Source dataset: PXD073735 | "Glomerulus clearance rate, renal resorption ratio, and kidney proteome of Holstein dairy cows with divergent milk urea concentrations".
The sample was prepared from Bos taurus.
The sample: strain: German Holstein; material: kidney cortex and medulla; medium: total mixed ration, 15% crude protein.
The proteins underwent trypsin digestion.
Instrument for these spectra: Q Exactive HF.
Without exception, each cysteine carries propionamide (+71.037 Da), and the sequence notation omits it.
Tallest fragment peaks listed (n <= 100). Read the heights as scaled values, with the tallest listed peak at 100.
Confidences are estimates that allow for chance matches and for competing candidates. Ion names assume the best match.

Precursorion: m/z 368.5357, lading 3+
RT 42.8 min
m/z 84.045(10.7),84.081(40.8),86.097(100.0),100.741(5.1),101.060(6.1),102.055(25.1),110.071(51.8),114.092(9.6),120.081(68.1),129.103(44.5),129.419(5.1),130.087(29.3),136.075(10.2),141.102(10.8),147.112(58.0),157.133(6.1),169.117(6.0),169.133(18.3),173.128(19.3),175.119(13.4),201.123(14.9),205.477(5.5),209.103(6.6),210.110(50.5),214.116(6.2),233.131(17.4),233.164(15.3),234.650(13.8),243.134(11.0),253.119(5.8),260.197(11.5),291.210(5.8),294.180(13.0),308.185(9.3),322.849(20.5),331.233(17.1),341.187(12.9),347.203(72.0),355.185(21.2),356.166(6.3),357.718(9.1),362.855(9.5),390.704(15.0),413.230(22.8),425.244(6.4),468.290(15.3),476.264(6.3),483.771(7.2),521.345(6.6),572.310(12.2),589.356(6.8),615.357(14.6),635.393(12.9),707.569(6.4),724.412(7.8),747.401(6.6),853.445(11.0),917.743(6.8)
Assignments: [(84.05, "Imm-E-H2O"), (84.08, "Imm-K-NH3"), (86.10, "Imm-L/I"), (102.06, "Imm-E"), (110.07, "Imm-H"), (120.08, "Imm-F"), (129.10, "y1-H2O"), (130.09, "y1-NH3"), (147.11, "y1"), (209.10, "int HA"), (233.13, "a2"), (234.65, "y4^2"), (243.13, "int LE"), (260.20, "y2"), (308.19, "y5^2"), (331.23, "y3"), (347.20, "p-CH4SO^3"), (357.72, "y6^2"), (362.86, "p-NH3^3"), (413.23, "y7-H2O^2"), (468.29, "y4"), (572.31, "b5-CH4SO"), (615.36, "y5")]
Top hit: M[+15.9949]LEVFHAIK - 99%
Modifications: oxidation on M1
Theoretical neutral mass: 1102.5845 Da
Bonds covered: 6 of 8
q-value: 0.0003
Protein: Coatomer subunit beta (COPB1, A0JN39)
Species: Bos taurus
Observed mass: 1102.585 Da
Residues whose order the peaks leave open: M1-E3